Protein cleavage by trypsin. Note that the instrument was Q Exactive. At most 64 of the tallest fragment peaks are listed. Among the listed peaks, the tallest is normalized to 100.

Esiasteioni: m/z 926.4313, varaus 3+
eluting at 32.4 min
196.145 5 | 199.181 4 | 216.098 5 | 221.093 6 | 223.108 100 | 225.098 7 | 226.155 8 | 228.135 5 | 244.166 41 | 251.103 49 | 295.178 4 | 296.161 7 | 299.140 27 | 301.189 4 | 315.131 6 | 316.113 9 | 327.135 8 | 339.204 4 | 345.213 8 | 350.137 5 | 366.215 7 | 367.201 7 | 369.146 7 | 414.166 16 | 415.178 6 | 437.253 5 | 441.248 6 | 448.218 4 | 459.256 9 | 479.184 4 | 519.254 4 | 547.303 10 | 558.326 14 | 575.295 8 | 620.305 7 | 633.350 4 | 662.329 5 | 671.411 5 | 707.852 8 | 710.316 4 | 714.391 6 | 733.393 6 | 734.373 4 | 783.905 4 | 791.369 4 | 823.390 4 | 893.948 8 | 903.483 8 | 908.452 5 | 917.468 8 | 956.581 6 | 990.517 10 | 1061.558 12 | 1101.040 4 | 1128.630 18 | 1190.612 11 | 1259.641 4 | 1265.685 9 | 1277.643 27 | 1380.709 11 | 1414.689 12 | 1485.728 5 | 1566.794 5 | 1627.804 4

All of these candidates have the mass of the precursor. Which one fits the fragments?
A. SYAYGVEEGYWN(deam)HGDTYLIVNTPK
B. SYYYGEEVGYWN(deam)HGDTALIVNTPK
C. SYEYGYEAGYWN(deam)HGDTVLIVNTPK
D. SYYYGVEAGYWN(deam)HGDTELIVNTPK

B.

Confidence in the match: very high, 99%
Assigned peaks:
ion	m/z
internal NT	216.10
internal YG	221.09
a2	223.11
y2-H2O	226.16
y2	244.17
b2	251.10
internal YY-CO	299.14
internal GEE	316.11
internal YY	327.14
y3	345.21
internal YGE	350.14
b3	414.17
y4-H2O	441.25
y4	459.26
y5	558.33
y12++	633.35
y6	671.41
y14++	783.91
y16++	893.95
y9	956.58
y20++	1101.04
y11	1128.63
y12	1265.69
y13	1380.71
y14	1566.79